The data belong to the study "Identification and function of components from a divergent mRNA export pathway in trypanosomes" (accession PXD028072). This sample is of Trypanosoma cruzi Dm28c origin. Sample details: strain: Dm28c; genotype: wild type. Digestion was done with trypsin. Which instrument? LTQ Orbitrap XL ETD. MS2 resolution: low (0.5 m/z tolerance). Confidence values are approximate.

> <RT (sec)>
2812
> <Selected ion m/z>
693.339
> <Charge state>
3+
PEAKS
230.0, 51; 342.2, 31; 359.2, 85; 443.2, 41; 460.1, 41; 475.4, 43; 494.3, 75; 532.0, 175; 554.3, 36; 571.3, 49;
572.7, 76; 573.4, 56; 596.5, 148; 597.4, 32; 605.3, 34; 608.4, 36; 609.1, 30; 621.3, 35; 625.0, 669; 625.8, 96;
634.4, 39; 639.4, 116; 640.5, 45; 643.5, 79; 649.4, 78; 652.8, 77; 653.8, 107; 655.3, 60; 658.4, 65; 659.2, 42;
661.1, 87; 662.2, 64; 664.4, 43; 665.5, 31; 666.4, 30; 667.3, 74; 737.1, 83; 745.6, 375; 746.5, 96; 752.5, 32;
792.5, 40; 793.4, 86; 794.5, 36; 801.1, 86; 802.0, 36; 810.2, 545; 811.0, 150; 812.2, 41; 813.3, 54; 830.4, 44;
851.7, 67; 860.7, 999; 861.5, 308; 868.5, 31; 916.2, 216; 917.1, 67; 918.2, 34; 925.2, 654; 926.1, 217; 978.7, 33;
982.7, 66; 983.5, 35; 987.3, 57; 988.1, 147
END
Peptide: NDETEQIGEIRPSDTFVK (99%)
Formula: C88H140N24O34 | Backbone bonds with an ion: 10 of 17 | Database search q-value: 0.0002 | Residues the ladder does not order: Q6-I7, I10-R11, P12-D14, T15-K18
Assigned peaks:
| m/z | ion |
|---|---|
| 860.7 | y15++ |
| 625.0 | y11++ |
| 925.2 | y16++ |
| 810.2 | y14++ |
| 745.6 | y13++ |
| 916.2 | y16-H2O++ |
| 532.0 | y9++ |
| 596.5 | y10++ |
| 793.4 | y7+ |
| 801.1 | y14-H2O++ |
| 359.2 | b3+ |
| 643.5 | b11++ |
| 494.3 | y4+ |
| 982.7 | y17++ |
| 813.3 | b7-NH3+ |
| 230.0 | b2+ |
| 830.4 | b7+ |
| 460.1 | b4+ |
| 794.5 | y7+ isotope |